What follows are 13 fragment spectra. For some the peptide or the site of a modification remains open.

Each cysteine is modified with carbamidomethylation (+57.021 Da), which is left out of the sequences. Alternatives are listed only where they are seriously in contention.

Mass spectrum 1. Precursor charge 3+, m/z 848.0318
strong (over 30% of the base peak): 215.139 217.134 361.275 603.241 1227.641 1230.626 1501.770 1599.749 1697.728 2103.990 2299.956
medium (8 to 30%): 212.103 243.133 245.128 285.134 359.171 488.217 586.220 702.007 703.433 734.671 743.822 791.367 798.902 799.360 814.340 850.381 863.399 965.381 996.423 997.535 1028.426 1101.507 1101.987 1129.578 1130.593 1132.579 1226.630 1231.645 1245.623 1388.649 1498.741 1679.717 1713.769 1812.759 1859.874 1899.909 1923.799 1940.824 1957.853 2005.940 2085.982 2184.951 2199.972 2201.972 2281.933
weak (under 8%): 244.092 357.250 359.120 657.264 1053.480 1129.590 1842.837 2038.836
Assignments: 361.28 [y3 +PLK[Label:2H(4)]], 703.43 [y7], 743.82 [y13 2+], 1697.73 [y15 +PN], 1812.76 [y16 +D], 1028.43 [y18 2+ +NE], 2299.96 [y20 +PF], 243.13 [b2 +EI], 1388.65 [y13-H3PO4], 1599.75 [y15-H3PO4], 1679.72 [y15-H2O], 1923.80 [y17-H2O], 1957.85 [y18-H3PO4], 2038.84 [y18-NH3], 2201.97 [y20-H3PO4], 2281.93 [y20-H2O], 1101.51 [y20-H3PO4 2+], 215.14 [a2], 359.12 [internal-NED], 359.17 [internal-PFN], 488.22 [internal-PFNE], 603.24 [internal-PFNED]
Suggested sequence: EIPFNEDPNPNTHS[Phospho]S[Phospho]GPSTPLK[Label:2H(4)]
Confidence: 35%
Other candidates: EIPFNEDPNPNT[Phospho]HSS[Phospho]GPSTPLK[Label:2H(4)], 25%; EIPFNEDPNPNT[Phospho]HS[Phospho]SGPSTPLK[Label:2H(4)], 15%
Too few site-determining ions to place the modification firmly.

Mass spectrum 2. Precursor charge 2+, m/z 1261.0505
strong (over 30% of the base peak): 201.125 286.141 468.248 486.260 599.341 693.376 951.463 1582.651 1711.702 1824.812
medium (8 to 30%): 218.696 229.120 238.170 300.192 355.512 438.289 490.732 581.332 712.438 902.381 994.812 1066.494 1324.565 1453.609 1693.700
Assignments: 238.17 [y2 +SK[Label:2H(4)]], 438.29 [y4 +SI], 201.13 [b2 +SI], 300.19 [b3 +V], 486.26 [b5 +EG], 599.34 [b6 +I], 712.44 [b7 +I], 693.38 [y7-H3PO4], 902.38 [y8-H2O], 951.46 [y9-H3PO4], 1066.49 [y10-H3PO4], 1324.57 [y12-H3PO4], 1453.61 [y13-H3PO4], 1582.65 [y14-H3PO4], 1711.70 [y15-H3PO4], 1824.81 [y16-H3PO4], 468.25 [b5-H2O], 581.33 [b6-H2O], 229.12 [internal-VE], 286.14 [internal-VEG]
Suggested sequence: SIVEGIIEEEEEDEEGS[Phospho]ESISK[Label:2H(4)]
Confidence: 95%
PTMs: phosphorylation on S17 and a SILAC label on K22
From protein: Protein phosphatase methylesterase 1 (PPME1, Q9Y570)

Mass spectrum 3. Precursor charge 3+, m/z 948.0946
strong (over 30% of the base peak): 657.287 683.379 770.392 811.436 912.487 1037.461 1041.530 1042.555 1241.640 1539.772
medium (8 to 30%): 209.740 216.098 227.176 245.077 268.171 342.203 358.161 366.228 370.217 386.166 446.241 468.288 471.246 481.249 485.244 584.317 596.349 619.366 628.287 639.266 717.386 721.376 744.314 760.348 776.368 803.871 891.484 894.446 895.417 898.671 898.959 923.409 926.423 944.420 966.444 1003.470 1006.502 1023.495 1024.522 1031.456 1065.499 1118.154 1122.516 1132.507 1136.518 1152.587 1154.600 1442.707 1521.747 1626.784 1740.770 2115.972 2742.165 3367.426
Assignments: 268.17 [y2 +SR[Label:13C(6)]], 468.29 [y4 +SL], 596.35 [y5 +Q], 683.38 [y6 +S], 811.44 [y7 +Q], 912.49 [y8 +T], 1041.53 [y9 +E], 1154.60 [y10 +L], 1241.64 [y11 +S], 1442.71 [y13 +SN], 1539.77 [y14 +P], 770.39 [y14 2+], 1626.78 [y15 +S], 216.10 [b2 +SQ], 1521.75 [y14-H2O], 657.29 [b7-H3PO4], 744.31 [b8-H3PO4], 944.42 [b10-H3PO4], 1031.46 [b11-H3PO4], 386.17 [internal-SPSN]
Suggested sequence: SQS[Phospho]SEGVSSLSSSPSNSLETQSQSLSR[Label:13C(6)]
Confidence: 40%
Other candidates: SQSS[Phospho]EGVSSLSSSPSNSLETQSQSLSR[Label:13C(6)], 35%; S[Phospho]QSSEGVSSLSSSPSNSLETQSQSLSR[Label:13C(6)], 10%
Too few site-determining ions to place the modification firmly.
From protein: Ubiquitin conjugation factor E4 B (UBE4B, O95155)

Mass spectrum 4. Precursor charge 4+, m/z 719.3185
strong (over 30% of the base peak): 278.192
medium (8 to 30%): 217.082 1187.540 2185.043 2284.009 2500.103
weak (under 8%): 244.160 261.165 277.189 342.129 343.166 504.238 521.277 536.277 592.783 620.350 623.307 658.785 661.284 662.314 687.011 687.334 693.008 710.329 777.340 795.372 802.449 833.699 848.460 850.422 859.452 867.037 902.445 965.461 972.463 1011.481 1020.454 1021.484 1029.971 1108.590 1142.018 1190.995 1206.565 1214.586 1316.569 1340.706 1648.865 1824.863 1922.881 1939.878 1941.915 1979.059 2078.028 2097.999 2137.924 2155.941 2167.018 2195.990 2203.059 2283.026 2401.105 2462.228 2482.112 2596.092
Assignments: 278.19 [y2 +PR[Label:13C(6)]], 521.28 [y5 +GAD], 620.35 [y6 +V], 848.46 [y8 +EV], 795.37 [y14 2+], 217.08 [b2 +SE], 261.17 [y2-NH3], 1187.54 [b11-H3PO4]
Suggested sequence: SESGTDLR[Label:13C(6)]EHS[Phospho]PSES[Phospho]EK[Label:2H(4)]EVVGADPR[Label:13C(6)]
Confidence: 30%
Other candidates: SESGTDLR[Label:13C(6)]EHS[Phospho]PS[Phospho]ESEK[Label:2H(4)]EVVGADPR[Label:13C(6)], 25%; SES[Phospho]GTDLR[Label:13C(6)]EHSPSES[Phospho]EK[Label:2H(4)]EVVGADPR[Label:13C(6)], 10%; SES[Phospho]GTDLR[Label:13C(6)]EHSPS[Phospho]ESEK[Label:2H(4)]EVVGADPR[Label:13C(6)], 10%
Too few site-determining ions to place the modification firmly.

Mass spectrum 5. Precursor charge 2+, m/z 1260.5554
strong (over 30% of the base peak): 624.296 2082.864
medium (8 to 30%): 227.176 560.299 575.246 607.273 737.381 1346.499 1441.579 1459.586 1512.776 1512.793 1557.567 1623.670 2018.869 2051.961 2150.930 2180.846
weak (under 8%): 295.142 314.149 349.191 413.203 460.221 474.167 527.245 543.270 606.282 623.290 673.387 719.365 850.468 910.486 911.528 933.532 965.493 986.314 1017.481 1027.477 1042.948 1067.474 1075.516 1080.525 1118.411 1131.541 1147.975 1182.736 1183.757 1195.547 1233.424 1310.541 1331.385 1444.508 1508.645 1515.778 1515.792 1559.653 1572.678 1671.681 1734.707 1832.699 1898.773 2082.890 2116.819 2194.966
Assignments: 413.20 [y3 +M[Oxidation]DK[Label:2H(4)]], 527.25 [y4 +N], 624.30 [y5 +P], 737.38 [y6 +L], 850.47 [y7 +I], 965.49 [y8 +D], 1080.53 [y9 +D], 1195.55 [y10 +D], 2180.85 [y18], 227.18 [b2 +IL], 560.30 [y5-CH4SO], 606.28 [y5-H2O], 607.27 [y5-NH3], 673.39 [y6-CH4SO], 719.37 [y6-H2O], 1131.54 [y10-CH4SO], 1508.65 [y13-H3PO4], 1623.67 [y14-H3PO4], 2082.86 [y18-H3PO4], 1572.68 [b14-H3PO4], 460.22 [internal-PSFQ], 474.17 [internal-PNM[Oxidation]D], 575.25 [internal-PSFQD]
Suggested sequence: ILLPSFQDS[Phospho]EDDDDILPNM[Oxidation]DK[Label:2H(4)]
Confidence: 98%
PTMs: phosphorylation on S9, oxidation on M19 and a SILAC label on K21
From protein: Mis18-binding protein 1 (MIS18BP1, Q6P0N0)

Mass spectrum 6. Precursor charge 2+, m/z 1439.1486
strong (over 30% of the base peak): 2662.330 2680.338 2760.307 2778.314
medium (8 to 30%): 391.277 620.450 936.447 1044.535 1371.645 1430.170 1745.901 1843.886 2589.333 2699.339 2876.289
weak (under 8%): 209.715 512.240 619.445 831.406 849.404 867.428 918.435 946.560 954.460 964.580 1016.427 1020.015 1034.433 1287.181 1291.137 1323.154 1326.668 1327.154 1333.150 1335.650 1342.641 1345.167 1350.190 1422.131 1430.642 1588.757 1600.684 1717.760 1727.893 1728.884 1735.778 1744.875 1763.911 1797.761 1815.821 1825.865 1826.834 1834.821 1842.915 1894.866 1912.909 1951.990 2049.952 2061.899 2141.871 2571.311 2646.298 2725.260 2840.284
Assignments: 391.28 [y3 +PIR[Label:13C(6)]], 620.45 [y5 +PK[Label:2H(4)]], 1044.54 [y8 +PCS[Phospho]], 1588.76 [y13], 1843.89 [y16 +PGT], 867.43 [b8], 1034.43 [b9 +S[Phospho]], 946.56 [y8-H3PO4], 1745.90 [y16-H3PO4], 1825.87 [y16-H2O], 1826.83 [y16-NH3], 1912.91 [y17-H3PO4], 2049.95 [y18-H3PO4], 512.24 [b5-H2O], 849.40 [b8-H2O], 936.45 [b9-H3PO4], 1016.43 [b9-H2O], 1600.68 [b15-H2O], 1735.78 [b17-H3PO4], 1430.17 [parent-H2O 2+], 1430.64 [parent-NH3 2+]
Suggested sequence: EEASLLSHS[Phospho]PGTSNQSQPCS[Phospho]PK[Label:2H(4)]PIR[Label:13C(6)]
Confidence: 85%
PTMs: phosphorylation on S9, phosphorylation on S20, a SILAC label on K22 and a heavy SILAC label on R25
From protein: mRNA (2'-O-methyladenosine-N(6)-)-methyltransferase (PCIF1, Q9H4Z3)

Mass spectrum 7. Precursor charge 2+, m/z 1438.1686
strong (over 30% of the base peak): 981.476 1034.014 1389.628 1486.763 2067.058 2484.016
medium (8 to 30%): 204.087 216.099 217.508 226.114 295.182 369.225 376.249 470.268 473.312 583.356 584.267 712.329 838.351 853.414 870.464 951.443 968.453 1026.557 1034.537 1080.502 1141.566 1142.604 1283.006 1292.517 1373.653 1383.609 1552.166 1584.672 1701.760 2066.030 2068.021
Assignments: 369.23 [y3 +STR[Label:13C(6)]], 470.27 [y4 +T], 583.36 [y5 +I], 870.46 [y8 +ATD], 1026.56 [y10 +GV], 1141.57 [y11 +D], 2066.03 [y20], 584.27 [b6-H3PO4], 712.33 [b7-H3PO4]
Suggested sequence: S[Phospho]GTQDIQPGPLFNNNADGVATDITSTR[Label:13C(6)]
Confidence: 80%
Other candidates: SGT[Phospho]QDIQPGPLFNNNADGVATDITSTR[Label:13C(6)], 10%
Too few site-determining ions to place the modification firmly.
From protein: Zinc finger CCCH-type antiviral protein 1 (ZC3HAV1, Q7Z2W4)

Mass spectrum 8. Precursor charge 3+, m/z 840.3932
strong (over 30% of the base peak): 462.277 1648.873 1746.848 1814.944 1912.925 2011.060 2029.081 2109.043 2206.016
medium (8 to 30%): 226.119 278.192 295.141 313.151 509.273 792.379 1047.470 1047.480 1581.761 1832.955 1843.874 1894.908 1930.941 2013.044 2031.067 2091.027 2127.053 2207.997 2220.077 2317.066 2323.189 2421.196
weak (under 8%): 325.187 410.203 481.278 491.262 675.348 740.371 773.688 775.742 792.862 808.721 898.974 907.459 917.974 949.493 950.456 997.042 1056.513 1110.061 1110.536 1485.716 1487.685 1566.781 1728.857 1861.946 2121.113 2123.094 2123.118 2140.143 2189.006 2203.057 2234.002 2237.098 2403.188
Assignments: 278.19 [y2 +PR[Label:13C(6)]], 462.28 [y4 +PS], 1047.47 [y9], 1487.69 [y13], 1746.85 [y15 +PR[Label:13C(6)]], 313.15 [b3 +SPQ], 410.20 [b4 +P], 509.27 [b5 +V], 949.49 [y9-H3PO4], 1648.87 [y15-H3PO4], 1912.93 [y17-H3PO4], 2109.04 [y19-H3PO4], 2189.01 [y19-H2O], 2237.10 [y20-H3PO4], 2317.07 [y20-H2O], 295.14 [b3-H2O], 491.26 [b5-H2O], 675.35 [b7-H3PO4], 481.28 [a5], 226.12 [internal-PQ], 325.19 [internal-QPV]
Suggested sequence: SPQPVPS[Phospho]PR[Label:13C(6)]PQSQPPHSS[Phospho]PSPR[Label:13C(6)]
Confidence: 70%
Other candidates: SPQPVPS[Phospho]PR[Label:13C(6)]PQSQPPHS[Phospho]SPSPR[Label:13C(6)], 15%
Too few site-determining ions to place the modification firmly.
From protein: Histone acetyltransferase p300 (EP300, Q09472)

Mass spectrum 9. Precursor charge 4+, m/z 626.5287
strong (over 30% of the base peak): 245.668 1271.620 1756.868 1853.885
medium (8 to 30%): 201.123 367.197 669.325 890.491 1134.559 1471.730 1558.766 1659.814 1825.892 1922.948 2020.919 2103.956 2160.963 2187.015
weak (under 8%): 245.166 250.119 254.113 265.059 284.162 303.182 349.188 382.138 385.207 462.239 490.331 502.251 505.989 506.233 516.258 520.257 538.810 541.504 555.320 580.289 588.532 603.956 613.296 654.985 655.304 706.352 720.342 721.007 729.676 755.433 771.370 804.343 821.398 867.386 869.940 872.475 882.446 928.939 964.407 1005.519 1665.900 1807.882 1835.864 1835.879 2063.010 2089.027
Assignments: 490.33 [y3 +FR[Label:13C(6)]R[Label:13C(6)]], 245.67 [y3 2+], 303.18 [y4 2+ +D], 890.49 [y7 +GVE], 1005.52 [y8 +D], 1134.56 [y9 +E], 1271.62 [y10 +H], 462.24 [y11 3+ +L], 1471.73 [y12 +S], 1558.77 [y13 +S], 520.26 [y13 3+], 1659.81 [y14 +T], 1756.87 [y15 +P], 2020.92 [y17 +PS[Phospho]], 201.12 [b2 +LS], 872.48 [y7-H2O], 771.37 [y13-NH3 2+], 821.40 [y14-H2O 2+], 869.94 [y15-H2O 2+], 1825.89 [y16-H3PO4], 1922.95 [y17-H3PO4], 2103.96 [y18-H3PO4], 284.16 [b3-H2O], 385.21 [b4-H3PO4], 265.06 [internal-PS[Phospho]], 382.14 [internal-HED]
Suggested sequence: LSTT[Phospho]PS[Phospho]PTSSLHEDGVEDFR[Label:13C(6)]R[Label:13C(6)]
Confidence: 40%
Other candidates: LST[Phospho]TPS[Phospho]PTSSLHEDGVEDFR[Label:13C(6)]R[Label:13C(6)], 40%; LS[Phospho]TTPS[Phospho]PTSSLHEDGVEDFR[Label:13C(6)]R[Label:13C(6)], 10%
Too few site-determining ions to place the modification firmly.
From protein: TOX high mobility group box family member 4 (TOX4, O94842)

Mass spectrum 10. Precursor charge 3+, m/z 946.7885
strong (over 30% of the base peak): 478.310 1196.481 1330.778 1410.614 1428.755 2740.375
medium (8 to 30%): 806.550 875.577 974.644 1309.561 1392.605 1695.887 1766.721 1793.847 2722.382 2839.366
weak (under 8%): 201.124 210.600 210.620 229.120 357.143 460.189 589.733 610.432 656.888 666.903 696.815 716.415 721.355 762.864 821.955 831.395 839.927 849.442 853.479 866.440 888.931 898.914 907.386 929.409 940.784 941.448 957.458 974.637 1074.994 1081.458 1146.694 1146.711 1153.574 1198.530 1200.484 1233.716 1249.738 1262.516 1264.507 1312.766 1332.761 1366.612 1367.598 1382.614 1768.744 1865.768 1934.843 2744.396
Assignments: 478.31 [y4], 610.43 [y5 +K[Label:2H(4)]], 806.55 [y7 +PV], 1428.76 [y13], 821.96 [y15 2+ +LT], 907.39 [b7], 1081.46 [b9 +SS], 1196.48 [b10 +D], 1309.56 [b11 +L], 1410.61 [b12 +T], 1766.72 [b16], 875.58 [y8-H3PO4], 974.64 [y9-H3PO4], 1146.69 [y11-H3PO4], 1233.72 [y12-H3PO4], 1330.78 [y13-H3PO4], 716.42 [y14-H3PO4 2+], 589.73 [b10-H2O 2+], 1392.61 [b12-H2O], 696.82 [b12-H2O 2+], 1934.84 [b18-H3PO4], 1382.61 [a12], 940.78 [parent-H2O 3+], 201.12 [internal-LS], 229.12 [internal-DL], 357.14 [internal-PSGD]
Suggested sequence: DNEER[Label:13C(6)]EQSSDLTPSGDVS[Phospho]PVK[Label:2H(4)]PLSR[Label:13C(6)]
Confidence: 99%
PTMs: a heavy SILAC label on R5, phosphorylation on S18, a SILAC label on K21 and a heavy SILAC label on R25
From protein: Microprocessor complex subunit DGCR8 (DGCR8, Q8WYQ5)

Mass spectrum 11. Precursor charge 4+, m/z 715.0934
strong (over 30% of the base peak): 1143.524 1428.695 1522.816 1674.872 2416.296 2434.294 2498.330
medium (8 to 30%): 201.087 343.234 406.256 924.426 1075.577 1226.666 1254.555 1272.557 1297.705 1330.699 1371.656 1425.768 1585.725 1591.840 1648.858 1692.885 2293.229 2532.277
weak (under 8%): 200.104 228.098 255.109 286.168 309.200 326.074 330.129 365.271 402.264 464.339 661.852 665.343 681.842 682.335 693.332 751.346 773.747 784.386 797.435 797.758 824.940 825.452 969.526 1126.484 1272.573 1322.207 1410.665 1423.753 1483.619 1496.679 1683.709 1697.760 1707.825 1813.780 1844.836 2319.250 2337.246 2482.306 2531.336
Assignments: 1226.67 [y10], 1297.71 [y11 +A], 1425.77 [y12 +Q], 1522.82 [y13 +P], 2532.28 [y22], 326.07 [b3 +S[Phospho]GT], 1591.84 [y14-H3PO4], 1692.89 [y15-H3PO4], 2337.25 [y21-H3PO4], 2434.29 [y22-H3PO4], 228.10 [b3-H3PO4], 969.53 [b10-H3PO4]
Suggested sequence: S[Phospho]GTPPR[Label:13C(6)]QGSITS[Phospho]PQANEQSVTPQR[Label:13C(6)]R[Label:13C(6)]
Confidence: 45%
Other candidates: SGT[Phospho]PPR[Label:13C(6)]QGSITS[Phospho]PQANEQSVTPQR[Label:13C(6)]R[Label:13C(6)], 40%
Too few site-determining ions to place the modification firmly.
From protein: Serine/arginine repetitive matrix protein 2 (SRRM2, Q9UQ35)

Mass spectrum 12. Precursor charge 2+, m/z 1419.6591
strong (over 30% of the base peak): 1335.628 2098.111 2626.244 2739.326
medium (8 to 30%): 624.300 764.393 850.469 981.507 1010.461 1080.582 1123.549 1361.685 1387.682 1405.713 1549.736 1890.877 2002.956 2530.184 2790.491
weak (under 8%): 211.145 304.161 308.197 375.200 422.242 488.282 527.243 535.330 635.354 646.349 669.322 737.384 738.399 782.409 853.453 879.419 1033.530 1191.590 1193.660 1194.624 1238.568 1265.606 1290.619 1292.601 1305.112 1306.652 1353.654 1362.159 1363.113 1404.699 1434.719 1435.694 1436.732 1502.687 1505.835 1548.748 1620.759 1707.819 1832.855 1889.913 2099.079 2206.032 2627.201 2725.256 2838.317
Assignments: 304.16 [y2 +ER], 375.20 [y3 +A], 488.28 [y4 +I], 635.35 [y5 +F], 764.39 [y6 +E], 879.42 [y7 +D], 1010.46 [y8 +M], 1123.55 [y9 +L], 1238.57 [y10 +D], 1335.63 [y11 +P], 1434.72 [y12 +V], 1548.75 [y13 +N], 2627.20 [y24], 211.15 [b2 +LP], 308.20 [b3 +P], 535.33 [b5 +LN], 737.38 [b7 +SD], 850.47 [b8 +I], 1502.69 [b15], 1832.86 [y17-H3PO4], 2002.96 [y19-H3PO4], 2626.24 [y25-H3PO4], 1033.53 [b11-H3PO4], 1191.59 [b13-H3PO4], 1404.70 [b15-H3PO4], 422.24 [internal-PPLN], 624.30 [internal-PPLNSD], 1405.71 [b15-H3PO4 13C]
Suggested sequence: LPPLNSDIGGS[Phospho]SANVPDLMDEFIAER selected as M+1
Confidence: 45%
Other candidates: LPPLNSDIGGSS[Phospho]ANVPDLMDEFIAER selected as M+1, 35%; LPPLNSDIGGS[Phospho]SAN[Deamidated]VPDLMDEFIAER, 20%
From protein: Ral GTPase-activating protein subunit alpha-1 (RALGAPA1, Q6GYQ0)

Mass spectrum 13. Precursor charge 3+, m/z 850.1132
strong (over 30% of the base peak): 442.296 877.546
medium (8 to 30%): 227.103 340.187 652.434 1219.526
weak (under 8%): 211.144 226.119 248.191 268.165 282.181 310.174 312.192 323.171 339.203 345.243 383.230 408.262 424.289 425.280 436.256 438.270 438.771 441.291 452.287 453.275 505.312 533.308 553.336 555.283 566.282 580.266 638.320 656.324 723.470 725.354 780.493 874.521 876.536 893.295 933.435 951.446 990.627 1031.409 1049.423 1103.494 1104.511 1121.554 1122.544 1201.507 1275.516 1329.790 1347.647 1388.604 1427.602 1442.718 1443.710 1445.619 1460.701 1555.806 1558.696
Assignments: 248.19 [y2 +PK[Label:2H(4)]], 345.24 [y3 +P], 442.30 [y4 +P], 652.43 [y6 +PL], 723.47 [y7 +A], 780.49 [y8 +G], 877.55 [y9 +P], 990.63 [y10 +L], 268.17 [b3 +GIP], 452.29 [b5 +LA], 553.34 [b6 +T], 1219.53 [b12], 1445.62 [b14 +PE], 1558.70 [b15 +L], 1121.55 [b12-H3PO4], 1201.51 [b12-H2O], 1347.65 [b14-H3PO4], 1427.60 [b14-H2O], 424.29 [a5], 211.14 [internal-IP], 226.12 [internal-PGA], 227.10 [internal-PE], 282.18 [internal-PLA], 323.17 [internal-PGAP], 339.20 [internal-LPGA], 340.19 [internal-PEL], 383.23 [internal-PLAT], 436.26 [internal-PGAPL], 533.31 [internal-PGAPLP], 566.28 [internal-PEPEL]
Suggested sequence: GIPLATGDTS[Phospho]PEPELLPGAPLPPPK[Label:2H(4)]
Confidence: 80%
Other candidates: GIPLATGDT[Phospho]SPEPELLPGAPLPPPK[Label:2H(4)], 15%
Too few site-determining ions to place the modification firmly.
From protein: Eukaryotic translation initiation factor 3 subunit G (EIF3G, O75821)

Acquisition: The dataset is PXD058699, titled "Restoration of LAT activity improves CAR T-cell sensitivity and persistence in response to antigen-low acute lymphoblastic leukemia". This one is from Homo sapiens. The digest was prepared with trypsin. Mass spectrometer used: Q Exactive HF-X. Peaks come from MaxQuant's processed lists, in which most multiply charged fragments are given as 1+.